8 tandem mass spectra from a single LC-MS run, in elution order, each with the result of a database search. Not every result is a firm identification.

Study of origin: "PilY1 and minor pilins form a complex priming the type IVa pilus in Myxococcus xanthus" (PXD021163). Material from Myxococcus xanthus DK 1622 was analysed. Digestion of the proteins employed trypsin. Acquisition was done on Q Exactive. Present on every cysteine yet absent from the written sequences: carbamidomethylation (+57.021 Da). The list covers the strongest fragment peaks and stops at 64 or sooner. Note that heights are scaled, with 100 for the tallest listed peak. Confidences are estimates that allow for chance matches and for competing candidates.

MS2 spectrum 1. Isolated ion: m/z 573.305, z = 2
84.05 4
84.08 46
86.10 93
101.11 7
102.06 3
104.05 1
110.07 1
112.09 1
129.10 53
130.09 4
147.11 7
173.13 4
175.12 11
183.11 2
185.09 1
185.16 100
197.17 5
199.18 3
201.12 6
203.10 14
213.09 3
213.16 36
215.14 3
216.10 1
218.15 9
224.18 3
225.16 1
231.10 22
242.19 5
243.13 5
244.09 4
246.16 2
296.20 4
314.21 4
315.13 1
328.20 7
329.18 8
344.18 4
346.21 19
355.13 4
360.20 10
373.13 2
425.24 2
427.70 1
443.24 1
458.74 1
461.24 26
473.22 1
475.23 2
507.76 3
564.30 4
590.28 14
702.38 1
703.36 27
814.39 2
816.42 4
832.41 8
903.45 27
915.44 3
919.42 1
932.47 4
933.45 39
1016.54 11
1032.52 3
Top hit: LVTELEN[+0.9840]QAK
Reliability: secure
From protein: Uncharacterized protein (MXAN_2454, Q1D9J9)
Peak labels:
147.11 y1
218.15 y2
346.21 y3
461.24 y4
590.28 y5
703.36 y6
832.41 y7
933.45 y8
1032.52 y9
213.16 b2
314.21 b3
129.10 y1-H2O
130.09 y1-NH3
201.12 y2-NH3
328.20 y3-H2O
329.18 y3-NH3
814.39 y7-H2O
915.44 y8-H2O
507.76 y9-H2O^2
296.20 b3-H2O
425.24 b4-H2O
185.16 a2
564.30 parent-H2O^2
203.10 int. TE-CO
213.09 int. TE-H2O
215.14 int. EL-CO
216.10 int. N[+0.9840]Q-CO
231.10 int. TE
243.13 int. EL
244.09 int. N[+0.9840]Q
315.13 int. N[+0.9840]QA
344.18 int. TEL
355.13 int. EN[+0.9840]Q-H2O
373.13 int. EN[+0.9840]Q
473.22 int. TELE
84.05 E-H2O immonium
84.08 K-NH3 immonium
86.10 L/I immonium
101.11 K immonium
102.06 E immonium

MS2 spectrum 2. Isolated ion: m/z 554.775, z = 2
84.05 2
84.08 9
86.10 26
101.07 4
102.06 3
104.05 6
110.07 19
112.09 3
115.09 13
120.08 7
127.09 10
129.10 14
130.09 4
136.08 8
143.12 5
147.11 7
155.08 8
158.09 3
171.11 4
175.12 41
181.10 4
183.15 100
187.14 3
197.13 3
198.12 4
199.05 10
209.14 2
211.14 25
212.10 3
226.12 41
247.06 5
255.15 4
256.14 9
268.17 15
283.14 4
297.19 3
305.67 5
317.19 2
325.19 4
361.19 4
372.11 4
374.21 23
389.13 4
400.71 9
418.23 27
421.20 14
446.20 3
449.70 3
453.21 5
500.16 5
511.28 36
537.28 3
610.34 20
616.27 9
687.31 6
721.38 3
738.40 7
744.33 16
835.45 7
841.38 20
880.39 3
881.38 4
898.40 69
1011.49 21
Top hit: PLGPGAYYDR
Reliability: secure
From protein: Lipoprotein (MXAN_2792, Q1D8L4)
Peak labels:
175.12 y1
453.21 y3
616.27 y4
687.31 y5
744.33 y6
841.38 y7
421.20 y7^2
898.40 y8
449.70 y8^2
1011.49 y9
211.14 b2
268.17 b3
158.09 y1-NH3
880.39 y8-H2O
881.38 y8-NH3
183.15 a2
127.09 int. GP-CO
143.12 int. LG-CO
155.08 int. GP
171.11 int. LG
212.10 int. GPG
226.12 int. PGA
283.14 int. GPGA
325.19 int. LGPG
86.10 L/I immonium
112.09 R-NH3 immonium
136.08 Y immonium

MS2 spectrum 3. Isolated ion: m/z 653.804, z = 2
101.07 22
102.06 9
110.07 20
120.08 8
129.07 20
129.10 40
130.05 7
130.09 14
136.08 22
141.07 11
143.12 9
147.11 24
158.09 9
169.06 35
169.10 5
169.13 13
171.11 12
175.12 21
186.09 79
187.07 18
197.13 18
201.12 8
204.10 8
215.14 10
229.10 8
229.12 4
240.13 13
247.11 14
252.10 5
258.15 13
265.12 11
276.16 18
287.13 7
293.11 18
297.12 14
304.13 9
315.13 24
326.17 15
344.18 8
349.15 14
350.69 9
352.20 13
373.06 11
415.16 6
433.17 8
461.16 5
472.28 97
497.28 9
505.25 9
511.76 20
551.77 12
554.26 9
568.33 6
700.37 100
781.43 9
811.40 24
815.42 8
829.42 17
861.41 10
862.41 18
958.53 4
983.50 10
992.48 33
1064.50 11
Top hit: Q[+0.9840]GQYEPMPVEK
Reliability: uncertain
Lower-ranked matches: QGQ[+0.9840]YEPMPVEK - outside chance
Positional isomers that this scan does not fully resolve.
From protein: ATP synthase subunit alpha (atpA, Q1CWT2)
Peak labels, assuming the first:
147.11 y1
276.16 y2
472.28 y4
700.37 y6
350.69 y6^2
829.42 y7
992.48 y8
187.07 b2
315.13 b3
129.10 y1-H2O
130.09 y1-NH3
258.15 y2-H2O
811.40 y7-H2O
551.77 y9-H2O^2
169.06 b2-H2O
297.12 b3-H2O
461.16 b4-NH3
102.06 a1
287.13 a3
158.09 int. GQ-CO
169.13 int. PV-CO
186.09 int. GQ
197.13 int. PV
201.12 int. VE-CO
229.10 int. PM
229.12 int. VE
265.12 int. YE-CO
293.11 int. YE
326.17 int. PVE
349.15 int. GQY
554.26 int. PMPVE
101.07 Q immonium
136.08 Y immonium

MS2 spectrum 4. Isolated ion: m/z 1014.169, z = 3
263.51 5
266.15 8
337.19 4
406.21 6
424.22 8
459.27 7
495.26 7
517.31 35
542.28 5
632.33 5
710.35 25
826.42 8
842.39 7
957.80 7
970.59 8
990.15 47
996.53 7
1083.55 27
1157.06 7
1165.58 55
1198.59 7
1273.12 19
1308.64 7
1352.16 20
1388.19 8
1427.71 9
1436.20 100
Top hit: APPASASQPPRPAQPATTDDSGLGHDAASLR isolated at M+1
Reliability: probable
From protein: Alpha-1,4 glucan phosphorylase (glgP, Q1D055)
Peak labels:
517.31 y5
632.33 y6
826.42 y8
996.53 y10
1083.55 y11
542.28 y11^2
1198.59 y12
842.39 y17^2
1165.58 y23^2
1273.12 y25^2
1308.64 y26^2
1352.16 y27^2
1436.20 y29^2
957.80 y29^3
990.15 y30^3
266.15 b3
337.19 b4
424.22 b5
495.26 b6
710.35 b8
1157.06 y23-NH3^2
1427.71 y29-NH3^2
406.21 b5-H2O

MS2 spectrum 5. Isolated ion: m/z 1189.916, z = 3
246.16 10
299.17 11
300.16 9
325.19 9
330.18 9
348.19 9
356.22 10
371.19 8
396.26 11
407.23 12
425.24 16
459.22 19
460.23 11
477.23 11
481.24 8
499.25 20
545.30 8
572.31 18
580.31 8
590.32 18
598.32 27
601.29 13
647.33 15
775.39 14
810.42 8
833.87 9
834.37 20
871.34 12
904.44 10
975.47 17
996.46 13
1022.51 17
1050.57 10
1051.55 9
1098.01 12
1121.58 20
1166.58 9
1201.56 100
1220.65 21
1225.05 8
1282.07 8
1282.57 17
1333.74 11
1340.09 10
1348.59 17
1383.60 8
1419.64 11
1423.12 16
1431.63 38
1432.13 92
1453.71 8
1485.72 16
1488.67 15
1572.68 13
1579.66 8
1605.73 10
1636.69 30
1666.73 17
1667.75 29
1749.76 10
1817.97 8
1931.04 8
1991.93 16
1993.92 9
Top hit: EAVAQVPGLKPEDIGDVVLGCAM[+15.9949]PEAEQGMNVAR isolated at M+1
Reliability: secure
From protein: acetyl-CoA C-acyltransferase (MXAN_5135, Q1D234)
Peak labels:
246.16 y2
647.33 y6
775.39 y7
904.44 y8
975.47 y9
1201.56 y11
601.29 y11^2
1348.59 y12
1419.64 y13
1579.66 y14
1636.69 y15
1749.76 y16
300.16 b3
371.19 b4
499.25 b5
598.32 b6
810.42 b16^2
1817.97 b18
1931.04 b19
1572.68 y15-CH4SO
481.24 b5-H2O
580.31 b6-H2O
299.17 int. VAQ
325.19 int. QVP
396.26 int. PGLK

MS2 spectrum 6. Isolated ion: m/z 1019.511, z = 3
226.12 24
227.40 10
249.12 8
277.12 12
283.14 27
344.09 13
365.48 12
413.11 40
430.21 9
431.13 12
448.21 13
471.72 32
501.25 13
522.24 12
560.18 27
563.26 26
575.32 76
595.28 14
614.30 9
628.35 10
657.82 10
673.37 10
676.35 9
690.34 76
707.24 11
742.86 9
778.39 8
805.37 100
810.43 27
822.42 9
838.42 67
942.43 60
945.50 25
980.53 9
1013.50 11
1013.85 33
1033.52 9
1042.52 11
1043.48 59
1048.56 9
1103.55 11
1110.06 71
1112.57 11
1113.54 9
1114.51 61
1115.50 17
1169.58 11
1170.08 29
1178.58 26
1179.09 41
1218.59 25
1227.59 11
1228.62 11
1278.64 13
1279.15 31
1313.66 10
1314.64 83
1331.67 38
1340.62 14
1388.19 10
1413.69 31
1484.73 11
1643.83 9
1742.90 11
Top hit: GPQFASLHPLFETFAVSLATHN[+0.9840]DSIAER
Reliability: secure
From protein: Dps family protein (MXAN_1562, Q1DC09)
Peak labels:
575.32 y5
690.34 y6
805.37 y7
942.43 y8
471.72 y8^2
1043.48 y9
522.24 y9^2
1114.51 y10
1227.59 y11
614.30 y11^2
1314.64 y12
657.82 y12^2
1413.69 y13
1484.73 y14
742.86 y14^2
1110.06 y20^2
1178.58 y21^2
1278.64 y23^2
283.14 b3
430.21 b4
501.25 b5
838.42 b8
1048.56 b10
1643.83 b15
822.42 b15^2
1742.90 b16
1169.58 y21-H2O^2
1170.08 y21-NH3^2
778.39 b14-NH3^2
810.43 a8
1013.50 parent-H2O^3
1013.85 parent-NH3^3
226.12 int. PQ
249.12 int. TF
277.12 int. FE
1179.09 y21^2 13C
1279.15 y23^2 13C

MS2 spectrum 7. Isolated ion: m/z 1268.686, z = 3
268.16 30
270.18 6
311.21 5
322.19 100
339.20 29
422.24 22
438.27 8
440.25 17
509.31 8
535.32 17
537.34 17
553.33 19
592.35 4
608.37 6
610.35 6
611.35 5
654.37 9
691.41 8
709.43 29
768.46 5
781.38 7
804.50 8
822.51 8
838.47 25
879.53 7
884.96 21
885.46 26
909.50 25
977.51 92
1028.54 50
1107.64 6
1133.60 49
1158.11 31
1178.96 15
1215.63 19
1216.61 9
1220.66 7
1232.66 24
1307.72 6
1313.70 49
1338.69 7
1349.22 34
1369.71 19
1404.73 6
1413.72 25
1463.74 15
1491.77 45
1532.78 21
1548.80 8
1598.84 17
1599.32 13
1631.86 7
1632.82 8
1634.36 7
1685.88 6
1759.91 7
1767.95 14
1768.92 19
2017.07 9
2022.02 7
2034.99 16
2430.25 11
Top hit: GLVPGLATLGVEAPVN[+0.9840]AAGVSGQIVYHVGVPVGTSVDFR
Reliability: secure
From protein: DUF1302 domain-containing protein (MXAN_2659, Q1D8Z5)
Peak labels:
322.19 y2
781.38 y7
977.51 y9
1133.60 y11
1232.66 y12
1369.71 y13
1532.78 y14
1631.86 y15
2017.07 y19
1158.11 y23^2
2430.25 y24
1215.63 y24^2
1313.70 y26^2
1349.22 y27^2
1413.72 y28^2
1491.77 y30^2
1598.84 y32^2
1634.36 y33^2
1767.95 y36^2
1178.96 y36^3
270.18 b3
537.34 b6
608.37 b7
709.43 b8
822.51 b9
879.53 b10
1107.64 b12
1404.73 y28-H2O^2
691.41 b8-H2O
804.50 b9-H2O
268.16 int. PGL
339.20 int. PGLA
440.25 int. PGLAT
553.33 int. PGLATL

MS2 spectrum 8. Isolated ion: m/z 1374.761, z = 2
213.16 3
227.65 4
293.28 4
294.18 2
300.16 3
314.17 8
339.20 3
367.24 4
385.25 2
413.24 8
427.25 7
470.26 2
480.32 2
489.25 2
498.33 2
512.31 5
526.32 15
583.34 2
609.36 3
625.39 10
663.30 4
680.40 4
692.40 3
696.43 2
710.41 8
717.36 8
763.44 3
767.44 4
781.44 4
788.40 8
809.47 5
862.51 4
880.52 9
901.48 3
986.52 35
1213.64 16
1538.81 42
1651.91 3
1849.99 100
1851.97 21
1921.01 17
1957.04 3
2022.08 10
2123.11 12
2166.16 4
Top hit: VLLEAVTTAPTLPIDQVPLLTEEER isolated at M+1
Reliability: probable
From protein: Non-ribosomal peptide synthase (MXAN_4414, Q1D438)
Peak labels:
663.30 y5
986.52 y8
1213.64 y10
1538.81 y13
1849.99 y16
1921.01 y17
2022.08 y18
213.16 b2
526.32 b5
625.39 b6
809.47 b8-H2O
880.52 b9-H2O
498.33 a5
300.16 int. EAV
314.17 int. LEA
413.24 int. LEAV
427.25 int. LLEA